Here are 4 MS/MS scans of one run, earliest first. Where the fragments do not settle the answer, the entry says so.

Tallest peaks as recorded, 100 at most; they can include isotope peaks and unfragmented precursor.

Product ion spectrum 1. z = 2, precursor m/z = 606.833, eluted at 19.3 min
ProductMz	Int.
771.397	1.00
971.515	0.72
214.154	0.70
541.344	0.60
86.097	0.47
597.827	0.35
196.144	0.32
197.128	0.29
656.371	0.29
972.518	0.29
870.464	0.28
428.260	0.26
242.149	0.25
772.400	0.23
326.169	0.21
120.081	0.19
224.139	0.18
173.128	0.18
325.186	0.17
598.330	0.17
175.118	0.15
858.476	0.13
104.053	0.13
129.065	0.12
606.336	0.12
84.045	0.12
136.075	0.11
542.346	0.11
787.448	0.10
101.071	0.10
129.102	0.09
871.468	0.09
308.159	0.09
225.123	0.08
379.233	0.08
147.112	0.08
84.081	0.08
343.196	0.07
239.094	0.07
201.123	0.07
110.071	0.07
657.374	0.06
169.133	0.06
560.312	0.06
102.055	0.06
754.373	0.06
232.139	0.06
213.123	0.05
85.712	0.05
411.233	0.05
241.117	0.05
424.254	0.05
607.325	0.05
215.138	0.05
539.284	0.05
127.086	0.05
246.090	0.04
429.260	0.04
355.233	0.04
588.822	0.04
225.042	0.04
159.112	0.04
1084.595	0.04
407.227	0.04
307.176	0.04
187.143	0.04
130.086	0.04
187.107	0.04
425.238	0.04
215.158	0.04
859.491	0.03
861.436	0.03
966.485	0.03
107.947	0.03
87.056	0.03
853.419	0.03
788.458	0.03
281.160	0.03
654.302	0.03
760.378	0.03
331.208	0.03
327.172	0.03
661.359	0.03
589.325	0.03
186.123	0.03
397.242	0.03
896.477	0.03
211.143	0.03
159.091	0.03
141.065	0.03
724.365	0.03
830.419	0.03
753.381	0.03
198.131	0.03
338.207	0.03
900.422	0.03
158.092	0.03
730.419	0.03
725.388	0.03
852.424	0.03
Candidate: no confident match

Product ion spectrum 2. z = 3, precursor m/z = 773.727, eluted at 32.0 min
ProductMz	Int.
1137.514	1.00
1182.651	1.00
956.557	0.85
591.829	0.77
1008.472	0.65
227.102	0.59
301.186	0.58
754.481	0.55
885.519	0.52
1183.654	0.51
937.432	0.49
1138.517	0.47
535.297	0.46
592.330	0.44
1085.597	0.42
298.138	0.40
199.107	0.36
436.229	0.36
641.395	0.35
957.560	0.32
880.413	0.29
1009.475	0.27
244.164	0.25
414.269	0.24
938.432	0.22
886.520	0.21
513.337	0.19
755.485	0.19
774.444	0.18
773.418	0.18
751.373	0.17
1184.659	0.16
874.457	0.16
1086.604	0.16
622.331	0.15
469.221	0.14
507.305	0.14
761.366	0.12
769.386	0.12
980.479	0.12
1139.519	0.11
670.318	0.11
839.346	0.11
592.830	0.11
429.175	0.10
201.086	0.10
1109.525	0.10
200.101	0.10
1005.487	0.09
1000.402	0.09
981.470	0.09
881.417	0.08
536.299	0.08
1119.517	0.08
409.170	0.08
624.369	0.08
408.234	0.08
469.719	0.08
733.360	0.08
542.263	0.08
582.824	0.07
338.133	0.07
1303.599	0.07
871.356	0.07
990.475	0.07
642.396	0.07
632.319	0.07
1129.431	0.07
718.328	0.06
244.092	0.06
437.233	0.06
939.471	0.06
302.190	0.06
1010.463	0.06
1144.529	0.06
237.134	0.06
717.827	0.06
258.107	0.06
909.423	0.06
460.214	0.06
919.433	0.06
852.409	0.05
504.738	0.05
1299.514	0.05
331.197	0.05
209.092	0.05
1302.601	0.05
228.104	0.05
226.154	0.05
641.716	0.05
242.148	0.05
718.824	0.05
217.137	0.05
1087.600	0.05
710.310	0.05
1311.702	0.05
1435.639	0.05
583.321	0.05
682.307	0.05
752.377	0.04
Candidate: AQVHVSEEGAEPEAMLQVLGPK (fairly confident)
Mods: none
Ion assignments: 1137.514 = b11, 1182.651 = y11, 956.557 = y9, 591.829 = y11 2+, 1008.472 = b10, 227.102 = EP internal, 301.186 = y3, 754.481 = y7, 885.519 = y8, 1183.654 = y11 isotope, 937.432 = b9, 1138.517 = b11 isotope, 535.297 = b5, 592.330 = y11 2+ isotope, 1085.597 = y10, 298.138 = AEP internal, 199.107 = EP-CO internal, 436.229 = b4, 641.395 = y6, 957.560 = y9 isotope, 880.413 = b8, 1009.475 = b10 isotope, 244.164 = y2, 414.269 = y4, 938.432 = b9 isotope, 886.520 = y8 isotope, 513.337 = y5, 755.485 = y7 isotope, 751.373 = b7, 1184.659 = y11 2nd isotope, 1086.604 = y10 isotope, 622.331 = b6, 469.221 = b9 2+, 507.305 = a5, 980.479 = a10, 1139.519 = b11 2nd isotope, 670.318 = PEAMLQ internal, 592.830 = y11 2+ 2nd isotope, 201.086 = AE internal, 1109.525 = a11, 200.101 = b2, 881.417 = b8 isotope, 536.299 = b5 isotope, 624.369 = y6-NH3, 408.234 = a4, 469.719 = b9 2+ isotope, 733.360 = b7-H2O, 542.263 = PEAML internal, 582.824 = y11-H2O 2+, 642.396 = y6 isotope, 718.328 = b14 2+ isotope, 437.233 = b4 isotope, 302.190 = y3 isotope, 237.134 = VH internal, 717.827 = b14 2+, 258.107 = EGA internal, 460.214 = b9-H2O 2+, 504.738 = b10 2+, 209.092 = EP-H2O internal, 228.104 = EP internal isotope, 226.154 = y2-H2O, 242.148 = LQ internal, 718.824 = b14 2+ 2nd isotope, 1087.600 = y10 2nd isotope, 1311.702 = y12, 583.321 = y11-H2O 2+ isotope, 682.307 = b13 2+, 752.377 = b7 isotope

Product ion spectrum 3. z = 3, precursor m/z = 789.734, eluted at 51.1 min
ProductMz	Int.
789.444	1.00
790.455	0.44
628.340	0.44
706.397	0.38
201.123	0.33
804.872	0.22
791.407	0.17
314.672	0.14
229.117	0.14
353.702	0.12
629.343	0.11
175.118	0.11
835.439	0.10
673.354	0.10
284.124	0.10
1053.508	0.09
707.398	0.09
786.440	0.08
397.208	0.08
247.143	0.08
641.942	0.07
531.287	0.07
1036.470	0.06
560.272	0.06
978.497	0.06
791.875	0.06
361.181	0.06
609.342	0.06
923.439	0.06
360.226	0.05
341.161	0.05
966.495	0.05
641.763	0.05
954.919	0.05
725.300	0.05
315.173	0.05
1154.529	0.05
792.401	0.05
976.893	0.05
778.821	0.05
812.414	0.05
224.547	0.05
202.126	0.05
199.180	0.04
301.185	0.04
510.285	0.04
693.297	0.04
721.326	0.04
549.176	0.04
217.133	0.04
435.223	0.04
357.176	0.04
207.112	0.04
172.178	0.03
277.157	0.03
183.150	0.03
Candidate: LPADIYLPGWSTSMEPPHSLR (confident)
Mods: none
Ion assignments: 706.397 = y6, 353.702 = y6 2+, 175.118 = y1, 835.439 = y7, 673.354 = b6, 284.124 = PAD internal, 1053.508 = y9, 707.398 = y6 isotope, 786.440 = b7, 397.208 = b4, 1036.470 = y9-NH3, 560.272 = PADIY internal, 609.342 = y5, 341.161 = PGW internal, 966.495 = y8, 510.285 = b5, 183.150 = a2

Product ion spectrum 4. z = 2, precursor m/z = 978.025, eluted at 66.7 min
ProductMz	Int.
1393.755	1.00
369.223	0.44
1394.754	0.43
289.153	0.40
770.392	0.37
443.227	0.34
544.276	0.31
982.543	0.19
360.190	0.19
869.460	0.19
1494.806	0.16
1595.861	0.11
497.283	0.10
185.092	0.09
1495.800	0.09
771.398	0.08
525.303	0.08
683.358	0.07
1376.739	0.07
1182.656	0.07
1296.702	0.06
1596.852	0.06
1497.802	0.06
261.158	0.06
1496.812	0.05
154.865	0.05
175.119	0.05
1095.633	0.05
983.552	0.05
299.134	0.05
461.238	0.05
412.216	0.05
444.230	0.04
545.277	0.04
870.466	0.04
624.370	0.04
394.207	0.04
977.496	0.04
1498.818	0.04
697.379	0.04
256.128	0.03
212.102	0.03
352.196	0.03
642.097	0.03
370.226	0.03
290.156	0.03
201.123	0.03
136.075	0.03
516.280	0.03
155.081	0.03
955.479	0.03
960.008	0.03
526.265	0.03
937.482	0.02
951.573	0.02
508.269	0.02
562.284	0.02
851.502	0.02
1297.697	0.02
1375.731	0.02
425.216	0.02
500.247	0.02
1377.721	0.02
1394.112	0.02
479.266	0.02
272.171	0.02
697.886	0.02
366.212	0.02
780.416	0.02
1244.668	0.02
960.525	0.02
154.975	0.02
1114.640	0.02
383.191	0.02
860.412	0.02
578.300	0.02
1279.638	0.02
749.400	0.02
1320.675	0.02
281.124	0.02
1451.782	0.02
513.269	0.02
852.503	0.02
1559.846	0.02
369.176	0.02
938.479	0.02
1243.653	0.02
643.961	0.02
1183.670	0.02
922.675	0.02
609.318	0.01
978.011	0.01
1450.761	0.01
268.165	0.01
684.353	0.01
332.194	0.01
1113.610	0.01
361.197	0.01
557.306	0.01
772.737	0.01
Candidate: unidentified

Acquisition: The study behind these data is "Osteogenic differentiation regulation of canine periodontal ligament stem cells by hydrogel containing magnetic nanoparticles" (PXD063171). Species of origin: Canis lupus lupus. Sample conditions: material: periodontal ligament stem cells. Cleavage enzyme: trypsin. Data were collected on Q Exactive.